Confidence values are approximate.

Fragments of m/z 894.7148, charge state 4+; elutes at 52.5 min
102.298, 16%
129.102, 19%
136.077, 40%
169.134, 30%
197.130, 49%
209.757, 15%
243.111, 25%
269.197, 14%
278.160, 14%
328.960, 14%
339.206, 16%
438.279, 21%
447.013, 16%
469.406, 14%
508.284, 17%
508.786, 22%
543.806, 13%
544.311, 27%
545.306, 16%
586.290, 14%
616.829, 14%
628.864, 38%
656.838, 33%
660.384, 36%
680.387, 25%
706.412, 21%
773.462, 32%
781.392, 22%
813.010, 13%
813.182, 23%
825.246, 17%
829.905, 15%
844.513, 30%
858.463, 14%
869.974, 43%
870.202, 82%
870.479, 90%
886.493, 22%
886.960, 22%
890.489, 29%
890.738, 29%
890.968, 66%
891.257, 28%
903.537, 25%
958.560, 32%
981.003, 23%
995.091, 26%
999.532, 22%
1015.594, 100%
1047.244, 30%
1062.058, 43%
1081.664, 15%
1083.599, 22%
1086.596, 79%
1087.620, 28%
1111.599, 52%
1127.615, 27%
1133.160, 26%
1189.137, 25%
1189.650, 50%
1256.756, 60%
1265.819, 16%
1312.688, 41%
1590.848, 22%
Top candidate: VPLQQNFQDNQFQGKWYVVGLAGNAILREDK
ID confidence: low
Alternative assignments: none close
Labelled peaks:
129.10,y1-H2O
136.08,imm(Y)
169.13,a2
197.13,b2
438.28,b4
508.28,y9++
543.81,y10++
628.86,y12++
660.38,y5
680.39,b6
773.46,y6
844.51,y7
886.96,b15++
958.56,y8
1086.60,y10

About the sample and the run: organism=Homo sapiens. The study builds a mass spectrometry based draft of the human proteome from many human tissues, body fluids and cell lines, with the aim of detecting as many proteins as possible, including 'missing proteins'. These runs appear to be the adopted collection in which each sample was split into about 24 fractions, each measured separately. Peptides were produced with trypsin as the protease. The fragmentation method was HCD.